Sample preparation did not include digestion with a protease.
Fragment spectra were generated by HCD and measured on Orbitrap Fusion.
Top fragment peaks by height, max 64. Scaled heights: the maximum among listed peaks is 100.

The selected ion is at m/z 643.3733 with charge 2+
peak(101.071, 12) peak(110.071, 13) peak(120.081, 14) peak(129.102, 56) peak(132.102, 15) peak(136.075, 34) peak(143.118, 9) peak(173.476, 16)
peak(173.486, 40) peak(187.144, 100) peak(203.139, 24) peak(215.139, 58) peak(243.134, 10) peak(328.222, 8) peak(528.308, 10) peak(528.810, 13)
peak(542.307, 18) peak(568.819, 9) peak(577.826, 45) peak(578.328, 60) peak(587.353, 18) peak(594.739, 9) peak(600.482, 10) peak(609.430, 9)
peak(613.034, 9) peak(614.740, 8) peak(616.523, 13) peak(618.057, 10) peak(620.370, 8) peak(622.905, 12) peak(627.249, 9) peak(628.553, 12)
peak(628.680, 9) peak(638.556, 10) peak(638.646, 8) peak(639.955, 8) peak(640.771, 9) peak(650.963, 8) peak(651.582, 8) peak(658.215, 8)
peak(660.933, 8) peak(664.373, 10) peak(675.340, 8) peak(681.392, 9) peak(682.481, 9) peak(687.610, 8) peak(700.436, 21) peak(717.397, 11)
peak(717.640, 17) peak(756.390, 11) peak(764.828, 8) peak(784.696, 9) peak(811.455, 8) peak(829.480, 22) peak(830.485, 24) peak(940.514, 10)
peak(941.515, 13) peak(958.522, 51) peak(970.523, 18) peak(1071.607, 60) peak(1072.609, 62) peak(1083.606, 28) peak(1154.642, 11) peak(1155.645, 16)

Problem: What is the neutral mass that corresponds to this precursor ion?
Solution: Mass (neutral) 1284.732 Da, computed as (m/z − 1.00728) × 2.

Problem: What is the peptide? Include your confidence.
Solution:
#1 TLLEEIRDLAL | 0.99

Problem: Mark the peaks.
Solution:
132.102 → y1
187.144 → a2
203.139 → y2
215.139 → b2
243.134 → internal LE
328.222 → b3
542.307 → b9²⁺
568.819 → b10-H2O²⁺
577.826 → b10²⁺
578.328 → b10²⁺+i
587.353 → y5
700.436 → y6
829.480 → y7
940.514 → y8-H2O
958.522 → y8
970.523 → b8
1071.607 → y9
1072.609 → y9+i
1083.606 → b9
1154.642 → b10

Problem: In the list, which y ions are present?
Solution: y1, y2, y5, y6, y7, y8 and y9.

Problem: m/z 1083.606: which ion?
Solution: m/z 1083.606 is assigned as b9, that is, the first 9 residues (TLLEEIRDL), charge 1+.

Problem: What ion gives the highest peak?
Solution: Peak at m/z 187.144, assigned a2: the first 2 residues (TL), charge 1+, minus CO.

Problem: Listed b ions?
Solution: b2, b3, b8, b9 and b10.